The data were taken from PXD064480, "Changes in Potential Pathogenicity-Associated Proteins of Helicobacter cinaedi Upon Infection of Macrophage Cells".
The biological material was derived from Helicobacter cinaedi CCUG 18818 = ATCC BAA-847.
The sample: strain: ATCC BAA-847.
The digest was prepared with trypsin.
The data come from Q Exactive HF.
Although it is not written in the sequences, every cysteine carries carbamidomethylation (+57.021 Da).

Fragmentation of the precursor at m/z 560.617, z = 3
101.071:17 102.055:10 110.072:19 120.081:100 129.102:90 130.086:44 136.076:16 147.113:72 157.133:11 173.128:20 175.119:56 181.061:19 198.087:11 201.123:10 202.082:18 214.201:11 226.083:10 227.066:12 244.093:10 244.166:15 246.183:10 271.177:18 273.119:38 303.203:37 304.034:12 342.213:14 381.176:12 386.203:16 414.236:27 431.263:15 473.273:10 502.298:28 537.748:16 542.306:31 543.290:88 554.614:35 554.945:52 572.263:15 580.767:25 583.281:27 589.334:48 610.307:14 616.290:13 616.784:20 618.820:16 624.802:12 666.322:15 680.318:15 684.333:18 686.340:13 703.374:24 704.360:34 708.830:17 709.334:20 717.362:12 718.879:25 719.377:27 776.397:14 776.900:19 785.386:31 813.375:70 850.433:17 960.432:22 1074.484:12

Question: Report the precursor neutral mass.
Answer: Neutral mass: 1678.829 Da; formula: (m/z − 1.00728) × 3.

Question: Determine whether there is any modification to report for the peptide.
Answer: Nope.

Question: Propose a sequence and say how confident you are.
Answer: QDSIRTEFNSAQGVK
Confidence: very high
Not ruled out: none

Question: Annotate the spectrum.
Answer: 147.113 [y1 +K], 246.183 [y2 +V], 303.203 [y3 +G], 431.263 [y4 +Q], 502.298 [y5 +A], 589.334 [y6 +S], 703.374 [y7 +N], 850.433 [y8 +F], 618.820 [y11++ +RTE], 718.879 [y13++ +SI], 776.397 [y14++ +D], 244.093 [b2 +QD], 129.102 [y1-H2O], 130.086 [y1-NH3], 414.236 [y4-NH3], 686.340 [y7-NH3], 610.307 [y11-NH3++], 226.083 [b2-H2O], 227.066 [b2-NH3], 583.281 [b5-NH3], 684.333 [b6-NH3], 813.375 [b7-NH3], 960.432 [b8-NH3], 1074.484 [b9-NH3], 537.748 [b9-NH3++], 580.767 [b10-H2O++], 616.290 [b11-H2O++], 616.784 [b11-NH3++], 680.318 [b12-H2O++], 708.830 [b13-H2O++], 101.071 [a1], 554.614 [precursor-H2O+++], 554.945 [precursor-NH3+++], 173.128 [internal SI-CO], 201.123 [internal SI], 202.082 [internal NS], 273.119 [internal NSA], 102.055 [immonium E], 120.081 [immonium F], 709.334 [b13-H2O++ M+1], 719.377 [y13++ M+1], 776.900 [y14++ M+1]

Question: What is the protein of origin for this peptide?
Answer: Isocitrate dehydrogenase [NADP] (HCBAA847_2314, A0AAI8MQD2), residues 686 to 700; it is shared, with other genes numbering 1.